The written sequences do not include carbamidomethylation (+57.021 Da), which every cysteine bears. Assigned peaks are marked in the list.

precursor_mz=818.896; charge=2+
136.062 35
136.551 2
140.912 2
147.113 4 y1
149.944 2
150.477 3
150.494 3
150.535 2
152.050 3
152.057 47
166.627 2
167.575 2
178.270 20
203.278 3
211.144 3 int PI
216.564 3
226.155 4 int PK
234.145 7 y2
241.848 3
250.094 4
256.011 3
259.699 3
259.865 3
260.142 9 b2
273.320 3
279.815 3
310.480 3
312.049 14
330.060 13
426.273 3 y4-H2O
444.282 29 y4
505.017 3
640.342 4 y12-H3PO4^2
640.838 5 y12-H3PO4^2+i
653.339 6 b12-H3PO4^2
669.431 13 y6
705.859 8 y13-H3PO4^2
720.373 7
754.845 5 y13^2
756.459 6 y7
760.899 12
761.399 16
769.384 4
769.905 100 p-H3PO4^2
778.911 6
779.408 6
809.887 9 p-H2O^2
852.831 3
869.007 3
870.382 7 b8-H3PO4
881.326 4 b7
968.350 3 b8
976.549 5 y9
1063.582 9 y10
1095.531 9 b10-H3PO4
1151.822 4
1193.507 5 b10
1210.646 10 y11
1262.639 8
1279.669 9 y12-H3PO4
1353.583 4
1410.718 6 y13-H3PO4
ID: KMS(+79.97)FSGYSPKPISK
Estimated confidence: firm, 99%
PTMs: phosphorylation on S3
Molecular formula: C71H114N17O23PS
Backbone bonds with an ion: 10 of 13
Stretches of unproven order: G6-Y7, P9-K10, P11-I12

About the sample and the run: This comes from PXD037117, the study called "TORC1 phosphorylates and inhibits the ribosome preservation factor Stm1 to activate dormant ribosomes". The study covers Saccharomyces cerevisiae and Homo sapiens. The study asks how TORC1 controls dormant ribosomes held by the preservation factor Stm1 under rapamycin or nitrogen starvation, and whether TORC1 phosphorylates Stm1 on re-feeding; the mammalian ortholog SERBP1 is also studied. Recorded for this sample: extract: phosphopeptides (Fe(III)-IMAC enrichment). Recorded on Orbitrap Fusion Lumos.